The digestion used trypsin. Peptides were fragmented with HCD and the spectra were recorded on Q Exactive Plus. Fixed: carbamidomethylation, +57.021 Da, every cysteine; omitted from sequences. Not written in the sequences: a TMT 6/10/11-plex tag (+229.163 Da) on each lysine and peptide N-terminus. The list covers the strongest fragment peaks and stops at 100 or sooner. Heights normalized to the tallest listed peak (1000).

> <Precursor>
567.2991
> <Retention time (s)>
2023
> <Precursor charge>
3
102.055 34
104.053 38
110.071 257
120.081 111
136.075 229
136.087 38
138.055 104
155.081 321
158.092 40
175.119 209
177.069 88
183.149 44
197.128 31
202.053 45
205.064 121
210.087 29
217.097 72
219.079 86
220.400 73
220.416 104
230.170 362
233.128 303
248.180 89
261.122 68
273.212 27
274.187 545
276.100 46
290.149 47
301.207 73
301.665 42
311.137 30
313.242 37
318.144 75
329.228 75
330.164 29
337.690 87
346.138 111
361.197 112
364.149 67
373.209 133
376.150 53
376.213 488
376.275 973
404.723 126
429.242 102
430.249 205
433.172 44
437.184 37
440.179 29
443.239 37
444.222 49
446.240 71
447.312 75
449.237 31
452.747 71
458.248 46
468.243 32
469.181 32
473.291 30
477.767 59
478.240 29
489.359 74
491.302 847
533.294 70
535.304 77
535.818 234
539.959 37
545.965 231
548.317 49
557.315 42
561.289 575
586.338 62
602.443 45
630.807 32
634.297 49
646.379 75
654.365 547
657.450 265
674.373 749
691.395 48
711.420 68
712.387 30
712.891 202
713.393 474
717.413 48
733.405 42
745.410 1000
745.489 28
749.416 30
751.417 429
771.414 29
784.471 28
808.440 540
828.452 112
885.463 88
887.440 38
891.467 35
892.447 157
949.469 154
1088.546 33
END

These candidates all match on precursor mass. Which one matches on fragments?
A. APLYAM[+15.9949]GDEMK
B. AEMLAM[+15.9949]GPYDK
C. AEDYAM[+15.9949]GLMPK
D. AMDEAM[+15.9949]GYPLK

The answer is B, AEMLAM[+15.9949]GPYDK. b and y ions matched in the spectrum: 2 for A, 15 for B, 3 for C and 3 for D.

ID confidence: firm, 99%
Interpreted peaks:
102.055,imm. E
104.053,imm. M
136.075,imm. Y
155.081,int(GP)
177.069,int(M[+15.9949]G-CO)
205.064,int(M[+15.9949]G)
219.079,int(AM[+15.9949])
230.170,tag ion
233.128,int(PY-CO)
261.122,int(PY)
273.212,a1
276.100,int(AM[+15.9949]G)
301.207,b1
318.144,int(GPY)
376.150,int(PYD)
376.213,y4²⁺
376.275,y1
404.723,y5²⁺
430.249,b2
433.172,int(GPYD)
446.240,y6-CH4SO²⁺
473.291,y2-H2O
478.240,y6²⁺
491.302,y2
533.294,a3
545.965,prec-CH4SO³⁺
561.289,b3
646.379,a4
654.365,y3
674.373,b4
717.413,a5
733.405,y4-H2O
745.410,b5
751.417,y4
808.440,y5
828.452,b6-CH4SO
885.463,b7-CH4SO
892.447,b6
949.469,b7